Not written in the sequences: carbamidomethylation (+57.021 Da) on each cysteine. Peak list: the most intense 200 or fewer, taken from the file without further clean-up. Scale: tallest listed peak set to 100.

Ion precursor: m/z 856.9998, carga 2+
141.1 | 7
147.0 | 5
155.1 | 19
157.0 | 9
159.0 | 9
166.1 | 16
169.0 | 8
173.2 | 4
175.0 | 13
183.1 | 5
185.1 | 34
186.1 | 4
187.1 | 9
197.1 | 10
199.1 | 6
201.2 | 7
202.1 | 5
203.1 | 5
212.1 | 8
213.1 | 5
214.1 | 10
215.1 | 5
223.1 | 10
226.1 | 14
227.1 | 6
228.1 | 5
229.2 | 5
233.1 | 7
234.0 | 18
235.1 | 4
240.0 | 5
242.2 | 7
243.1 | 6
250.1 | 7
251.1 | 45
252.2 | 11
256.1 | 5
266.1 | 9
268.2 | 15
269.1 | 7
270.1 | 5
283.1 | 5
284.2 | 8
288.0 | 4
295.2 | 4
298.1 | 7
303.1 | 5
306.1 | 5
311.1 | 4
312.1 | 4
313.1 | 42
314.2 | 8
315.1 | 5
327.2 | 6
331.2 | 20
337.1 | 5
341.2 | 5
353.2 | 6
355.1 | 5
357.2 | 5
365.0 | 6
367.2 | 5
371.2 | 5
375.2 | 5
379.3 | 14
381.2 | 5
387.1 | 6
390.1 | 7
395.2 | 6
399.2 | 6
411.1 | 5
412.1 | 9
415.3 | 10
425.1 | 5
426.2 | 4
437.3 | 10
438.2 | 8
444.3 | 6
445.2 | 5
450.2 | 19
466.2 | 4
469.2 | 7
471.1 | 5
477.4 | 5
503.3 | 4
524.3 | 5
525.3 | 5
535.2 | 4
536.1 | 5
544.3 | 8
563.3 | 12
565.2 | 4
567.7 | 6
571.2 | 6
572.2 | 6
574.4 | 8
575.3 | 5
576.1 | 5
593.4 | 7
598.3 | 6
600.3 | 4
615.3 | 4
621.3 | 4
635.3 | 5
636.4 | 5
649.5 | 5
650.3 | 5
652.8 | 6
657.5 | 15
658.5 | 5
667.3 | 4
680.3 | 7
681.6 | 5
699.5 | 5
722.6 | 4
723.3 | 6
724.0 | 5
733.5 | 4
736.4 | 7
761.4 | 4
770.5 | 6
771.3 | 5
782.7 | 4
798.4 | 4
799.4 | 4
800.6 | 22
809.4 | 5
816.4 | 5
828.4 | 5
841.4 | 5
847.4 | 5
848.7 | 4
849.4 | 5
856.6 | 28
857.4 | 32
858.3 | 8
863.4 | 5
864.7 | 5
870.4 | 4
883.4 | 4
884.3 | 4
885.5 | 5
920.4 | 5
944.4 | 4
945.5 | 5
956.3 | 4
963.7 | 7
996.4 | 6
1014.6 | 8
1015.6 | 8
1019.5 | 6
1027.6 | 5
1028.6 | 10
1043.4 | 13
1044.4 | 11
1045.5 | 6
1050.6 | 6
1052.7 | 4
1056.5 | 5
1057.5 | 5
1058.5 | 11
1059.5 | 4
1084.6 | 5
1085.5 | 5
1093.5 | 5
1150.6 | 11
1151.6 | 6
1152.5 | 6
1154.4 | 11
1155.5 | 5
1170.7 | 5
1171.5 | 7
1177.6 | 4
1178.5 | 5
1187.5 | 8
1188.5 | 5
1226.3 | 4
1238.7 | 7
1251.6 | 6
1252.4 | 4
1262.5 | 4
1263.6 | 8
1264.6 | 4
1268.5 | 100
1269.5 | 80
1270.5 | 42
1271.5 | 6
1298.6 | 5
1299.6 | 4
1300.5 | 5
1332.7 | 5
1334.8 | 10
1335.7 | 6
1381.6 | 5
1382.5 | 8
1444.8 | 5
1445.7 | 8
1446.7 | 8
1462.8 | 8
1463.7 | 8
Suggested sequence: IHQALK[Label:13C(6)15N(2)]EDILEFIK[Label:13C(6)15N(2)]
Confidence in the match: 99%
Competing matches: none
Calculated mass: 1711.9844 Da
Precursor error: +0.4 ppm
Bonds covered: 13 of 13
Taxon: Homo sapiens
Order taken from the database: none
Assigned peaks:
* 155.1 = y1
* 223.1 = a2
* 233.1 = b2-H2O
* 251.1 = b2
* 268.2 = y2
* 379.3 = b3
* 415.3 = y3
* 450.2 = b4
* 544.3 = y4
* 563.3 = b5
* 657.5 = y5
* 658.5 = y5 13C
* 699.5 = b6
* 770.5 = y6
* 800.6 = y13++
* 828.4 = b7
* 885.5 = y7
* 1014.6 = y8
* 1028.6 = a9
* 1056.5 = b9
* 1150.6 = y9
* 1334.8 = y11
* 1335.7 = y11 13C
* 1444.8 = y12-H2O
* 1445.7 = b12
* 1446.7 = b12 13C
* 1462.8 = y12
* 1463.7 = y12 13C

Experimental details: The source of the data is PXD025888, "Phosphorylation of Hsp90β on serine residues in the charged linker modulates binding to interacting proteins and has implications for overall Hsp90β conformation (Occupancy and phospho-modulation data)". This one is from Homo sapiens. MS used: Orbitrap Fusion. Low-resolution MS/MS; allow 0.5 m/z on fragment masses.